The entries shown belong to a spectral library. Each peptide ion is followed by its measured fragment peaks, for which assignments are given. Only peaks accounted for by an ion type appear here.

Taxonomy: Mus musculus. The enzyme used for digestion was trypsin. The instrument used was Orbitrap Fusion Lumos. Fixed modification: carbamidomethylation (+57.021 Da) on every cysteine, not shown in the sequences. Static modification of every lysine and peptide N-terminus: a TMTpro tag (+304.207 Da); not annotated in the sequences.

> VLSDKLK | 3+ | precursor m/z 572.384
{305.216, 71} (tag ion)
{404.285, 66} (b1)
{451.322, 100} (y1)
{498.859, 17} (y3^2)
{517.369, 26} (b2)
{564.410, 29} (y2)
{576.374, 14} (b5^2)
{604.404, 10} (b3)
{656.436, 19} (y6^2)
{719.429, 51} (b4)
Estimated probability: 0.99

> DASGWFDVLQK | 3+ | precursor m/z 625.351
{101.072, 5} (Q immonium)
{120.081, 75} (F immonium)
{159.092, 63} (W immonium)
{263.104, 18} (internal FD)
{281.681, 5} (y2-17^2)
{305.215, 7} (tag ion)
{420.244, 21} (b1)
{451.321, 62} (y1)
{491.280, 13} (b2)
{561.373, 7} (y2-18)
{562.354, 20} (y2-17)
{578.308, 20} (b3)
{579.386, 41} (y2)
{607.339, 4} (a4)
{617.318, 6} (b4-18)
{635.334, 100} (b4)
{692.472, 23} (y3)
{719.392, 19} (y10-17^2)
{791.528, 4} (y4)
{793.419, 20} (a5)
{821.412, 50} (b5)
{968.484, 5} (b6)
{1083.509, 45} (b7)
Estimated probability: 0.99